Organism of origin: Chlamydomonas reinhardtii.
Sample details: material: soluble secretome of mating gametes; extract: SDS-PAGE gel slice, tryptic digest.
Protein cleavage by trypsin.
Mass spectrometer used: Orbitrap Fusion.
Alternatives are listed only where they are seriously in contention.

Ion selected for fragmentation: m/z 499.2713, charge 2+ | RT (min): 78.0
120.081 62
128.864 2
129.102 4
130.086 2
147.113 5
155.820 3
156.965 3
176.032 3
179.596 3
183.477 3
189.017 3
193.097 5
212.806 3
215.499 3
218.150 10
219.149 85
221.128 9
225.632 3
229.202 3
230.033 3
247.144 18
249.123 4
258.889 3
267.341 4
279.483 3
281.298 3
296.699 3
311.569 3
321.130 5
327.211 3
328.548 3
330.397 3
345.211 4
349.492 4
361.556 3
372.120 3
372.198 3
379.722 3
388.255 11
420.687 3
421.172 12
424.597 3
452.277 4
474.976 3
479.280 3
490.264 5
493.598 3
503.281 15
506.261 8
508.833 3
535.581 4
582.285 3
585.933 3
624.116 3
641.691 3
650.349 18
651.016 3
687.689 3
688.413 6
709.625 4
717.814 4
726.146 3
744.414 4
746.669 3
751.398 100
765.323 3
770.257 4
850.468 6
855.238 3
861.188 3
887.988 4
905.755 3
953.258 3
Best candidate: FVTFDGIAK, high
Molecular formula: C48H72N10O13; Cleavages seen: 7 of 8; Organism: Chlamydomonas reinhardtii
Peaks accounted for:
m/z 120.08: imm. F
m/z 129.10: y1-H2O
m/z 130.09: y1-NH3
m/z 147.11: y1
m/z 218.15: y2
m/z 219.15: a2
m/z 221.13: int(TF-CO)
m/z 247.14: b2
m/z 249.12: int(TF)
m/z 388.26: y4
m/z 421.17: int(TFDG)
m/z 490.26: precursor-H2O++
m/z 503.28: y5
m/z 650.35: y6
m/z 751.40: y7
m/z 850.47: y8